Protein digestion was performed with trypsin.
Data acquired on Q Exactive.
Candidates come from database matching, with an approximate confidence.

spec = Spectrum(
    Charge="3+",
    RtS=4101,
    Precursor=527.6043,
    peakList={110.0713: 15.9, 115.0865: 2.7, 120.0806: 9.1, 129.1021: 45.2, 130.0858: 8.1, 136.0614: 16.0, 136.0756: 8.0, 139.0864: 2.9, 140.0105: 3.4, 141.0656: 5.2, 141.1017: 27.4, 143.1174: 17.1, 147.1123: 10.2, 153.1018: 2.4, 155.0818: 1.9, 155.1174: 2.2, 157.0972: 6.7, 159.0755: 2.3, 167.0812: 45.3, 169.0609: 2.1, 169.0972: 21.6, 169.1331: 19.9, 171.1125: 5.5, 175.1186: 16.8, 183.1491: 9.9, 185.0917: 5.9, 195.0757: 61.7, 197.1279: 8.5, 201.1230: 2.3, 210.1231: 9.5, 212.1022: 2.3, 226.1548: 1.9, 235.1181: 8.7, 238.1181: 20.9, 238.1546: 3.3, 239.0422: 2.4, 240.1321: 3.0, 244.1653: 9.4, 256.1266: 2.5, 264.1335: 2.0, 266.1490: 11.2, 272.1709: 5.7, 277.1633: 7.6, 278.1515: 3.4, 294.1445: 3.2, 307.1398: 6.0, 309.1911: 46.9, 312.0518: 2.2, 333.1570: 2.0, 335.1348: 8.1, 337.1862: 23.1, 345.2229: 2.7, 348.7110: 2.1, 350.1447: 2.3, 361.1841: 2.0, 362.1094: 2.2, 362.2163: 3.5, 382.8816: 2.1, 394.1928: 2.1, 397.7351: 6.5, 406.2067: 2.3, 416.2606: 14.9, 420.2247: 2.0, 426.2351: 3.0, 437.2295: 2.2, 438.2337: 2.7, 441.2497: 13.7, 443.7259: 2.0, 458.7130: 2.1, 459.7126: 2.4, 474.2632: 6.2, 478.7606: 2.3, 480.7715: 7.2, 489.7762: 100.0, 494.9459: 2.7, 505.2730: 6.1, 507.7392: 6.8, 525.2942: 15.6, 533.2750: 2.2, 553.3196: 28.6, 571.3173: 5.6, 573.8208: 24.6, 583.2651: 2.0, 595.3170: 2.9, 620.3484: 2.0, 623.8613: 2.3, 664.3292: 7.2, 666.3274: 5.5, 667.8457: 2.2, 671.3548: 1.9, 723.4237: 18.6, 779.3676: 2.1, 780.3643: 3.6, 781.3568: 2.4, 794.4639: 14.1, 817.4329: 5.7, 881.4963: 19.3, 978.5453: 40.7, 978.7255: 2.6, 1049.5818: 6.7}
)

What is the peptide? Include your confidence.
AS(+79.97)PVPAPSAGLHAAVR - secure, 99%

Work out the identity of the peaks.
| m/z | ion |
|---|---|
| 110.0713 | imm H |
| 141.0656 | b2-H3PO4 |
| 141.1017 | PA-CO internal |
| 143.1174 | GL-CO internal |
| 157.0972 | PS-CO internal |
| 159.0755 | SA internal |
| 167.0812 | PS-H2O internal |
| 169.0972 | PA internal |
| 169.1331 | PV-CO internal |
| 171.1125 | GL internal |
| 175.1186 | y1 |
| 185.0917 | PS internal |
| 197.1279 | PV internal |
| 238.1181 | b3-H3PO4 |
| 239.0422 | b2 |
| 256.1266 | APS internal |
| 266.1490 | PAP internal |
| 277.1633 | y5++ |
| 337.1862 | b4-H3PO4 |
| 345.2229 | y3 |
| 362.2163 | y7++ |
| 397.7351 | y8++ |
| 416.2606 | y4 |
| 426.2351 | PSAGL internal |
| 441.2497 | y9++ |
| 480.7715 | y10-H2O++ |
| 489.7762 | y10++ |
| 494.9459 | parent-H3PO4+++ |
| 505.2730 | b6-H3PO4 |
| 525.2942 | y11++ |
| 553.3196 | y5 |
| 573.8208 | y12++ |
| 723.4237 | y7 |
| 794.4639 | y8 |
| 881.4963 | y9 |
| 978.5453 | y10 |
| 1049.5818 | y11 |

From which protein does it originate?
NHS like 3 (NHSL3, A0A5F7ZT85, Macaca mulatta), residues 1009 to 1024.

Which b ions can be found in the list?
b2.

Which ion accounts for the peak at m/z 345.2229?
The peak at m/z 345.2229 is assigned to y3, which represents the last 3 residues (AVR), charge 1+.

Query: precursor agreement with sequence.
Against the calculated m/z of 527.6030, the error is +2.5 ppm.